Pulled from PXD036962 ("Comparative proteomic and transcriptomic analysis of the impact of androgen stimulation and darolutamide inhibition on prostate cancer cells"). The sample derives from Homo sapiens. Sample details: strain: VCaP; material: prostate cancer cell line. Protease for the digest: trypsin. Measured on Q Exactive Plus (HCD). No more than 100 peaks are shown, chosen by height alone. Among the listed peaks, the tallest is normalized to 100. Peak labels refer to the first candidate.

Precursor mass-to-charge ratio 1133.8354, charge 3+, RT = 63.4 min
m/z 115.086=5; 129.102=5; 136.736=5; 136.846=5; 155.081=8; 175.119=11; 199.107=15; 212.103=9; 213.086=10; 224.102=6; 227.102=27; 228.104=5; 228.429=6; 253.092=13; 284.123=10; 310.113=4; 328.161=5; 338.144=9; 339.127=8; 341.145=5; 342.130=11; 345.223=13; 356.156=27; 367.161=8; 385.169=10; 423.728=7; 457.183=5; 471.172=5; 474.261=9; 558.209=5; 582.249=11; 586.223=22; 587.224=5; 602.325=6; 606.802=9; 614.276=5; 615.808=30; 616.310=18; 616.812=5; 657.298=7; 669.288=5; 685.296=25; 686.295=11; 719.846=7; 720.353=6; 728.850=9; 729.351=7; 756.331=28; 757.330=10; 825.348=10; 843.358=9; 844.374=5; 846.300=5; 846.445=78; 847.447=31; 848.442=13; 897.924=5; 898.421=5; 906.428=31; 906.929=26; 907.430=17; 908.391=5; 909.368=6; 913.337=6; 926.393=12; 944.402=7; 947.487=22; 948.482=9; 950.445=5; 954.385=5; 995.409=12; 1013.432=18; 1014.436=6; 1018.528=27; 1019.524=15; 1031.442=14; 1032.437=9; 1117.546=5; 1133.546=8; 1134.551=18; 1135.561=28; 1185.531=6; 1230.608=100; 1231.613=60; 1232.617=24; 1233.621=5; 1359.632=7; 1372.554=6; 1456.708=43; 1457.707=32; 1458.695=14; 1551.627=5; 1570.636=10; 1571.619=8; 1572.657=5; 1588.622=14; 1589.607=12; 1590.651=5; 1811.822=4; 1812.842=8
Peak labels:
175.119,y1 +R
345.223,y3 +GL
474.261,y4 +E
602.325,y5 +Q
846.445,y7 +PF
423.728,y7++
947.487,y8 +T
1018.528,y9 +A
1230.608,y11 +PD
615.808,y11++
1359.632,y12 +E
1456.708,y13 +P
728.850,y13++
1811.822,y17
906.428,y17++
253.092,b2 +DH
310.113,b3 +G
457.183,b4 +F
586.223,b5 +E
685.296,b6 +V
756.331,b7 +A
843.358,b8 +S
944.402,b9 +T
1031.442,b10 +S
1372.554,b13 +PED
1588.622,b15 +ES
606.802,y11-H2O++
719.846,y13-H2O++
897.924,y17-NH3++
825.348,b8-H2O
926.393,b9-H2O
1013.432,b10-H2O
1570.636,b15-H2O
657.298,a6
155.081,internal PG
199.107,internal TP
212.103,internal NP
213.086,internal PD
227.102,internal PE
284.123,internal PDA
341.145,internal NPE
342.130,internal PED
356.156,internal PGSN
385.169,internal PDAT
471.172,internal PEDE
582.249,internal PGSNPE
228.104,internal PE M+1
587.224,b5 M+1
616.310,y11++ M+1
616.812,y11++ M+2
686.295,b6 M+1
720.353,y13-H2O++ M+1
729.351,y13++ M+1
757.330,b7 M+1
847.447,y7 M+1
898.421,y17-NH3++ M+1
906.929,y17++ M+1
907.430,y17++ M+2
948.482,y8 M+1
1014.436,b10-H2O M+1
1019.524,y9 M+1
1032.437,b10 M+1
1231.613,y11 M+1
1232.617,y11 M+2
1233.621,y11 M+3
1457.707,y13 M+1
Match: DHGFEVASTSPEDESPGSNPEPDATPFQEGLR [99%]
Theoretical neutral mass: 3398.4811 Da | Backbone bonds with an ion: 21 of 31 | Source protein: Caspase-9 (CASP9, P55211) | Stretches of unproven order: D1-H2, P11-D13, E14-S15, P16-N19, P22-D23, P26-F27, G30-L31